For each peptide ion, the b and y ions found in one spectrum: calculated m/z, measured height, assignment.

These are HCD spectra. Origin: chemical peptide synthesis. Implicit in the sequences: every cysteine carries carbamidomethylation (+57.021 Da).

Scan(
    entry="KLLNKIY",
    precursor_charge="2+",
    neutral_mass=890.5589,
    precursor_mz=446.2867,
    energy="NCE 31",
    msms={182.0812: (72, "y1"), 242.1863: (16, "b2"), 295.1652: (10, "y2"), 355.2704: (22, "b3"), 355.7498: (24, "b6++"), 423.2602: (14, "y3"), 469.3133: (100, "b4"), 537.3031: (12, "y4"), 597.4083: (86, "b5"), 650.3872: (26, "y5"), 710.4923: (14, "b6"), 763.4713: (14, "y6")}
)

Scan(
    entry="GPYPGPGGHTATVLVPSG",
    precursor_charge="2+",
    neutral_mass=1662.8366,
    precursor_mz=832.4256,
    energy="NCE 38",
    msms={155.0815: (32, "b2"), 163.0713: (10, "y2"), 260.1241: (100, "y3"), 318.1448: (12, "b3"), 359.1925: (3, "y4"), 461.2143: (4, "b10++"), 472.2191: (1, "b5"), 496.7329: (1, "b11++"), 547.2567: (2, "b12++"), 820.3737: (5, "b9"), 921.4213: (5, "b10"), 992.4584: (3, "b11"), 1093.5061: (4, "b12"), 1192.5746: (9, "b13"), 1305.6586: (7, "b14"), 1404.7271: (4, "b15")}
)

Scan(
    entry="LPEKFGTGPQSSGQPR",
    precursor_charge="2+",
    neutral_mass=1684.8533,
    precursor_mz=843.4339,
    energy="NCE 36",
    msms={175.1190: (4, "y1"), 211.1441: (16, "b2"), 272.1717: (16, "y2"), 340.1867: (13, "b3"), 400.2303: (2, "y3"), 457.2518: (7, "y4"), 468.2816: (12, "b4"), 544.2838: (8, "y5"), 615.3501: (10, "b5"), 631.3158: (13, "y6"), 672.3715: (3, "b6"), 673.8442: (22, "y13++"), 738.3655: (2, "y14++"), 759.3744: (1, "y7"), 773.4192: (2, "b7"), 786.8919: (26, "y15++"), 830.4407: (2, "b8"), 856.4272: (32, "y8"), 913.4486: (59, "y9"), 1014.4963: (25, "y10"), 1071.5178: (100, "y11"), 1218.5862: (83, "y12"), 1346.6812: (11, "y13"), 1475.7238: (8, "y14")}
)

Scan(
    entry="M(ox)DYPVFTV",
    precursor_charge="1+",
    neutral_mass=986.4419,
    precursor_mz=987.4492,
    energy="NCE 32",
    msms={219.1339: (5, "y2"), 263.0696: (51, "b2"), 366.2024: (13, "y3"), 426.1329: (100, "b3"), 523.1857: (12, "b4"), 562.3235: (35, "y5"), 622.2542: (11, "b5"), 725.3868: (4, "y6"), 769.3225: (3, "b6")}
)